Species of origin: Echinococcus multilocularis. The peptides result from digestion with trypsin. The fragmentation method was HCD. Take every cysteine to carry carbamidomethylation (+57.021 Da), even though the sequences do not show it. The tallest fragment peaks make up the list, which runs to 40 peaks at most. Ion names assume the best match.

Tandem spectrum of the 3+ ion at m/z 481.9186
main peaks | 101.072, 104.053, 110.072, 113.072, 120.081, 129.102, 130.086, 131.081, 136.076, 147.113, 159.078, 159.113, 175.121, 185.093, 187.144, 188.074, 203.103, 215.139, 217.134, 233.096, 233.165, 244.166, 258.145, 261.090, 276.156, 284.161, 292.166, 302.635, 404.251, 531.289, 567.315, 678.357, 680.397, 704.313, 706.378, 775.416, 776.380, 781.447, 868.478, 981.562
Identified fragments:
ion	m/z
y(1)	147.113
y(2)	276.156
y(3)	404.251
y(4)	567.315
y(4)++	284.161
y(5)	680.397
y(6)	781.447
y(7)	868.478
y(8)	981.562
b(2)	261.090
y(1)-H2O	129.102
y(1)-NH3	130.086
y(2)-H2O	258.145
a(2)	233.096
imm M	104.053
imm Y	136.076
Peptide call: METTLSTLYKEK 0.99
PTMs: none | Theoretical neutral mass: 1442.7327 Da | Explained intensity: 44% | Cleavages seen: 9 of 11 | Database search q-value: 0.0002 | Source protein: Pyruvate dehydrogenase E1 component subunit alpha (A0A068Y8I5) | Protein positions: 67-78 | Taxon: Echinococcus multilocularis | Observed mass: 1442.734 Da | Order taken from the database: M1-E2